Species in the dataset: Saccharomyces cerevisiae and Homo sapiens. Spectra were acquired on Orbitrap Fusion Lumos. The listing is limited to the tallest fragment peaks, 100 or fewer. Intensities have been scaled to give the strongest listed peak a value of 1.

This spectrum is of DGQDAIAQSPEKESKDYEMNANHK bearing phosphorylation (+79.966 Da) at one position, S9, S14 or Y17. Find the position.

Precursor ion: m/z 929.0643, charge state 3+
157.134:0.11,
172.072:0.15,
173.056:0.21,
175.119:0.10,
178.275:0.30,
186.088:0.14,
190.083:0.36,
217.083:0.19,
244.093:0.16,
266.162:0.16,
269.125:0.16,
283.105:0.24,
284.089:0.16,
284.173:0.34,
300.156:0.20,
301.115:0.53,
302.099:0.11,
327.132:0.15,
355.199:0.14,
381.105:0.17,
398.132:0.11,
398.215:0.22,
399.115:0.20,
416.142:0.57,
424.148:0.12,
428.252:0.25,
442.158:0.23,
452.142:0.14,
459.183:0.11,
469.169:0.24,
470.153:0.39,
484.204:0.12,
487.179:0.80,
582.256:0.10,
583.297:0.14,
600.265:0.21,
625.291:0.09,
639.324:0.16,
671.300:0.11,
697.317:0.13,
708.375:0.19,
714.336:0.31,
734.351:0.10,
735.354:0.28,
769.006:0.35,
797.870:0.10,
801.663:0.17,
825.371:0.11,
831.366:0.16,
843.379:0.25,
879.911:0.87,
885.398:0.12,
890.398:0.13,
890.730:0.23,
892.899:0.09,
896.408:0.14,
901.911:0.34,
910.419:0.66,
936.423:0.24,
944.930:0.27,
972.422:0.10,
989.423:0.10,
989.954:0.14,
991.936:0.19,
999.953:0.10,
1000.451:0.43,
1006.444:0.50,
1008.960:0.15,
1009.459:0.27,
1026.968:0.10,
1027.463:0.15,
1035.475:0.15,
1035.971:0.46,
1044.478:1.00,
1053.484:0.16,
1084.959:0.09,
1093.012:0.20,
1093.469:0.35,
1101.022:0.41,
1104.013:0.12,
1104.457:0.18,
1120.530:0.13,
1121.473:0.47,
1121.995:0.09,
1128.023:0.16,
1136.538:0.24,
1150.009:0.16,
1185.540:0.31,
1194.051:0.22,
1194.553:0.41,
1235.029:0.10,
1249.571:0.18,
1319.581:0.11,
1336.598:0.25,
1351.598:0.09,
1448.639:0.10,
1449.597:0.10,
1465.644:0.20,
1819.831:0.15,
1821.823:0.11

Agreement with y15(2+) at 910.419, y11 at 1336.598 and y12 at 1465.644 is found for S9 but not for S14. For y15(2+) at 910.419, y8 at 1006.444 and y9 at 1121.473, S9 gives a match and placement on Y17 gives none. The site is S9, and the peptide is written DGQDAIAQS[Phospho]PEKESKDYEMNANHK.

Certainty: 99%
Fragment matches:
| m/z | ion |
|---|---|
| 173.06 | b2 |
| 186.09 | internal-GQ |
| 217.08 | internal-ES |
| 244.09 | internal-QD |
| 266.16 | y2-H2O |
| 283.11 | b3-H2O |
| 284.09 | b3-NH3 |
| 284.17 | y2 |
| 300.16 | internal-DAI |
| 301.12 | b3 |
| 355.20 | internal-PEK |
| 398.13 | b4-H2O |
| 398.22 | y3 |
| 399.12 | b4-NH3 |
| 416.14 | b4 |
| 424.15 | internal-YEM |
| 459.18 | a5 |
| 469.17 | b5-H2O |
| 470.15 | b5-NH3 |
| 487.18 | b5 |
| 582.26 | b6-H2O |
| 583.30 | y5 |
| 600.27 | b6 |
| 625.29 | y10(2+) |
| 671.30 | b7 |
| 697.32 | y6-NH3 |
| 714.34 | y6 |
| 825.37 | y7-H2O |
| 843.38 | y7 |
| 890.73 | y23(3+) |
| 896.41 | precursor-H3PO4(3+) |
| 901.91 | y15-NH3(2+) |
| 910.42 | y15(2+) |
| 944.93 | y16-H3PO4(2+) |
| 989.42 | y8-NH3 |
| 1006.44 | y8 |
| 1008.96 | y17-H3PO4(2+) |
| 1009.46 | y17-H3PO4(2+) isotope |
| 1044.48 | y18-H3PO4(2+) |
| 1084.96 | y18-NH3(2+) |
| 1093.47 | y18(2+) |
| 1101.02 | y19-H3PO4(2+) |
| 1121.47 | y9 |
| 1136.54 | y20-H3PO4(2+) |
| 1150.01 | y19(2+) |
| 1185.54 | y20(2+) |
| 1194.05 | y21-H3PO4(2+) |
| 1194.55 | y21-H3PO4(2+) isotope |
| 1249.57 | y10 |
| 1319.58 | y11-NH3 |
| 1336.60 | y11 |
| 1449.60 | b13 |
| 1465.64 | y12 |
| 1819.83 | y15 |